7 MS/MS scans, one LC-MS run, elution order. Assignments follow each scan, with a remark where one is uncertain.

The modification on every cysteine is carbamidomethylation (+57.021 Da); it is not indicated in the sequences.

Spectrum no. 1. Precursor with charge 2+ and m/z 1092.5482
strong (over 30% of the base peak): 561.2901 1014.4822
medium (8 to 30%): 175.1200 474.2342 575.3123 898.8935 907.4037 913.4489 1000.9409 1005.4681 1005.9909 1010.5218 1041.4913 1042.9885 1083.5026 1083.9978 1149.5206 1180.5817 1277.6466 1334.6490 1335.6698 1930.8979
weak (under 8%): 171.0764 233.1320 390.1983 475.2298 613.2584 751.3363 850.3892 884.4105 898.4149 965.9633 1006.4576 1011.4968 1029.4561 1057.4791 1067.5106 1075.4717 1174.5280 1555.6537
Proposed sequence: VGPP(ox)GPSGNAGPP(ox)GPP(ox)GPAGKEGGK, less likely
Precursor neutral mass: 2183.082 Da
What each peak is:
ion	m/z
y4	390.1983
y6	575.3123
y10	913.4489
y11	1010.5218
y13	1180.5817
y14	1277.6466
y15	1334.6490
y22	1930.8979
y22^2	965.9633
y23^2	1014.4822
y24^2	1042.9885
b10	850.3892
b11	907.4037
b14	1174.5280
y23-H2O^2	1005.4681
y23-NH3^2	1005.9909
parent-H2O^2	1083.5026
parent-NH3^2	1083.9978
int. P(ox)G	171.0764

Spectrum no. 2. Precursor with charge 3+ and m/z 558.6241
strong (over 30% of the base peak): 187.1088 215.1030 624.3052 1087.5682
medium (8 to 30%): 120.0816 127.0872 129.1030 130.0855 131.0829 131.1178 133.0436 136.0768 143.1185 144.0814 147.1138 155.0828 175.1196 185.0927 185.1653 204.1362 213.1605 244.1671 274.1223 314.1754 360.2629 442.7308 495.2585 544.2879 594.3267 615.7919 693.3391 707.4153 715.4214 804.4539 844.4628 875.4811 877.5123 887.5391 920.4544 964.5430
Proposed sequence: DVVICPDASLEDAK(me)K, highly likely
Modifications: methylation on K14
Precursor mass error: +9.7 ppm
Intensity explained: 53%
Precursor neutral mass: 1672.850 Da
What each peak is:
ion	m/z
y1	147.1138
y3	360.2629
y7	804.4539
y8	875.4811
y10	1087.5682
y10^2	544.2879
y11^2	624.3052
b2	215.1030
b3	314.1754
y1-H2O	129.1030
y1-NH3	130.0855
y11-NH3^2	615.7919
a2	187.1088
int. VI-CO	185.1653
int. VI	213.1605
int. IC	274.1223
immonium C(cam)	133.0436

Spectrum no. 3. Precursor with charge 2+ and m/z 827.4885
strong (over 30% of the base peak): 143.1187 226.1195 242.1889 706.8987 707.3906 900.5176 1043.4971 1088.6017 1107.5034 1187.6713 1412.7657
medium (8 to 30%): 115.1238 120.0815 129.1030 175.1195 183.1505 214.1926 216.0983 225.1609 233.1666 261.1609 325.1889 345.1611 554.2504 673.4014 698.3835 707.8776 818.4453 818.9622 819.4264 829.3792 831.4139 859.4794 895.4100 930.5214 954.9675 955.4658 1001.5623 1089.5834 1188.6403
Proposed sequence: K(me)VPQVSTPTLVEVSR, about even
Precursor neutral mass: 1652.962 Da
What each peak is:
ion	m/z
y1	175.1195
y8	900.5176
y9	1001.5623
y10	1088.6017
y11	1187.6713
y13	1412.7657
y13^2	706.8987
b2	242.1889
y13-NH3^2	698.3835
b2-NH3	225.1609
a1	115.1238
a2	214.1926
parent-NH3^2	818.9622
int. PQ	226.1195
int. VPQ	325.1889

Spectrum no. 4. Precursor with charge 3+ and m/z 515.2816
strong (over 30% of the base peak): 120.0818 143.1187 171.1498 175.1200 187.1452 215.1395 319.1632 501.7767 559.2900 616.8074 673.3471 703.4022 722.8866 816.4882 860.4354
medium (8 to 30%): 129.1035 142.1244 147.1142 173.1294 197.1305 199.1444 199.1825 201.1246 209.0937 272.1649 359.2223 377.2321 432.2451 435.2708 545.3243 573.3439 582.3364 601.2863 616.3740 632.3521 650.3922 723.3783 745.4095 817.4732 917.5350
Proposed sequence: VVLDDK(me)DYFLFR, highly likely
Modifications: methylation on K6
Precursor mass error: +9.5 ppm
Intensity explained: 47%
Precursor neutral mass: 1542.823 Da
What each peak is:
ion	m/z
y1	175.1200
y3	435.2708
y4	582.3364
y5	745.4095
y6	860.4354
y7^2	501.7767
y8^2	559.2900
y9^2	616.8074
y10^2	673.3471
y11^2	722.8866
b2	199.1444
a2	171.1498
immonium F	120.0818

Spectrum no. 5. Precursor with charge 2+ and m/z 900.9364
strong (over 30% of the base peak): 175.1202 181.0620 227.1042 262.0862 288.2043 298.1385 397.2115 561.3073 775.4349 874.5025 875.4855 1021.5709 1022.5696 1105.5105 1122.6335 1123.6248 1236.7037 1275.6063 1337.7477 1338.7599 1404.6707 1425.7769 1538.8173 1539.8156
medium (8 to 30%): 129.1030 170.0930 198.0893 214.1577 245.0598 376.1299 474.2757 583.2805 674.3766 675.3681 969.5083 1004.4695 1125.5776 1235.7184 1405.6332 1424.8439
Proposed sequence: (fo)-TPAVEGLTEAEEEELR, highly likely
Modifications: formylation on the N-terminus
Precursor mass error: +8.7 ppm
Intensity explained: 25%
Precursor neutral mass: 1799.858 Da
What each peak is:
ion	m/z
y1	175.1202
y2	288.2043
y8	1004.4695
y9	1105.5105
y11	1275.6063
y12	1404.6707
b2	227.1042
b3	298.1385
b4	397.2115
b6	583.2805

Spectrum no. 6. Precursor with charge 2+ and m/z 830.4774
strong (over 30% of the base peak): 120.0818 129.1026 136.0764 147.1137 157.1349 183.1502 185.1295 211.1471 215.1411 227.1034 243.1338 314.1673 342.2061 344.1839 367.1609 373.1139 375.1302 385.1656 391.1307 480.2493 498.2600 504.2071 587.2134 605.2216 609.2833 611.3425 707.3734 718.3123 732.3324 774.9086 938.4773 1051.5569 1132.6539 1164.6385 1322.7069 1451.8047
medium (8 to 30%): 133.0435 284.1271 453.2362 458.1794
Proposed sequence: ALELTGLK(fo)VFGNEIK, about even
Precursor neutral mass: 1658.940 Da
What each peak is:
ion	m/z
y1	147.1137
y6	707.3734
y10	1132.6539
b2	185.1295
b3	314.1673
y1-H2O	129.1026
a2	157.1349
immonium F	120.0818

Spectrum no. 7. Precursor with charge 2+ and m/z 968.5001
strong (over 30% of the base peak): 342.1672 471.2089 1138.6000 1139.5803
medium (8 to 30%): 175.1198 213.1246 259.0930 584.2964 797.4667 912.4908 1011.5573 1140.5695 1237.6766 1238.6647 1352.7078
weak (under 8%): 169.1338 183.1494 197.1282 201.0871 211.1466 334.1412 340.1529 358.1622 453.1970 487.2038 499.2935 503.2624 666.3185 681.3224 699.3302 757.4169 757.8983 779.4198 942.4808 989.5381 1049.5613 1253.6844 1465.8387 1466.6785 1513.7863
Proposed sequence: (fo)-LAEELDVPVYLYGEAAR, highly likely
Modifications: formylation on the N-terminus
Precursor mass error: +11.9 ppm
Intensity explained: 71%
Precursor neutral mass: 1934.986 Da
What each peak is:
ion	m/z
y1	175.1198
y5	503.2624
y6	666.3185
y7	779.4198
y8	942.4808
y10	1138.6000
y11	1237.6766
y12	1352.7078
b2	213.1246
b3	342.1672
b4	471.2089
b5	584.2964
b6	699.3302
b4-H2O	453.1970
b6-H2O	681.3224
b10-H2O	1139.5803
int. VP-CO	169.1338
int. VP	197.1282
int. AE	201.0871
int. EE	259.0930
int. ELD-H2O	340.1529
int. ELD	358.1622

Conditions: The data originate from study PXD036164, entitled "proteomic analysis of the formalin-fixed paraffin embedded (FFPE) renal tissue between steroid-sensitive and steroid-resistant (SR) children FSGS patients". Biological source: Homo sapiens. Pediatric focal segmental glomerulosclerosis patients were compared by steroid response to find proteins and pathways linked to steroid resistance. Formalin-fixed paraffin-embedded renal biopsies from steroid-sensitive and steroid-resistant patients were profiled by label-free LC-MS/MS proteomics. Sample details: material: kidney biopsy, formalin-fixed paraffin-embedded; clinical group: focal segmental glomerulosclerosis (children). The protease here was trypsin. The spectra come from Q Exactive HF, and fragmentation was by HCD.